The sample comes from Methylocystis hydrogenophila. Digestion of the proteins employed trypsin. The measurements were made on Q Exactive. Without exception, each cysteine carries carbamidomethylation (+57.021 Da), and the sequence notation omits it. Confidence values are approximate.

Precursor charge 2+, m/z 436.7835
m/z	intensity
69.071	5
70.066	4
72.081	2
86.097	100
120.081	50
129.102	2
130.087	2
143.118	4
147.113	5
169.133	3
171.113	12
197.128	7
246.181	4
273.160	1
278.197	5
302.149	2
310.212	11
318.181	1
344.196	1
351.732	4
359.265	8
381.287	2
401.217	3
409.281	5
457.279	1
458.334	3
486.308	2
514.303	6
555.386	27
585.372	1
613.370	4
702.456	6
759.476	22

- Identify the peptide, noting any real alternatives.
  {"IGFPVLVK": "confident"}

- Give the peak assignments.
  imm(P) 70.066
imm(V) 72.081
imm(L/I) 86.097
imm(F) 120.081
y1-18 129.102
y1-17 130.087
a2 143.118
y1 147.113
internal-PV-28 169.133
b2 171.113
internal-PV 197.128
y2 246.181
y5^2 278.197
internal-GFP 302.149
internal-PVL 310.212
b3 318.181
internal-FPV 344.196
y6^2 351.732
y3 359.265
internal-GFPV 401.217
internal-PVLV 409.281
internal-FPVL 457.279
y4 458.334
a5 486.308
b5 514.303
y5 555.386
y6 702.456
y7 759.476

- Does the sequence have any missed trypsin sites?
  Zero.

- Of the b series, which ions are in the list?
  b2, b3 and b5.

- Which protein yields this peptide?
  Biotin carboxylase (accC, A0A9W6GU41, Methylocystis echinoides), residues 151 to 158 (not unique: other genes encoding it, 1).

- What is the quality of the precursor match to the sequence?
  Compared with the calculated m/z (436.7838), the error amounts to -0.8 ppm.